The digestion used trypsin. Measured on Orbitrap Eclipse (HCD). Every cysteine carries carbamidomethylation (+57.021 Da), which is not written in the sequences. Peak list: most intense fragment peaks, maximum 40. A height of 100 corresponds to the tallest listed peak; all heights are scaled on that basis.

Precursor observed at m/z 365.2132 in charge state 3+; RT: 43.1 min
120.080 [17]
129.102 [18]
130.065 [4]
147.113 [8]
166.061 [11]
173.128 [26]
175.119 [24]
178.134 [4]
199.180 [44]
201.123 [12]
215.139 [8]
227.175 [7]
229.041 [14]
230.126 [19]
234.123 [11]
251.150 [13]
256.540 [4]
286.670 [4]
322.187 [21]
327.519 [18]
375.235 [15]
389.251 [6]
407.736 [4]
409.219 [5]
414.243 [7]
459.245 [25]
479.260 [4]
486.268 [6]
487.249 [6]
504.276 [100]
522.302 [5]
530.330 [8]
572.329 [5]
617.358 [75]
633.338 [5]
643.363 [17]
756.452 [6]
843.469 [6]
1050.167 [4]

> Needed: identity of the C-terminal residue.
R = arginine.

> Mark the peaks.
- y_1 +R, 175.119
- y_2 +F, 322.187
- y_3 +H, 459.245
- y_3^2+, 230.126
- y_4 +L, 572.329
- y_4^2+, 286.670
- y_5 +A, 643.363
- y_6 +L, 756.452
- y_8^3+ +HS, 327.519
- b_2 +LH, 251.150
- b_5 +SLA, 522.302
- int HSLA, 409.219
- immonium F, 120.080

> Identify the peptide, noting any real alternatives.
LHSLALHFR (prob. 0.99)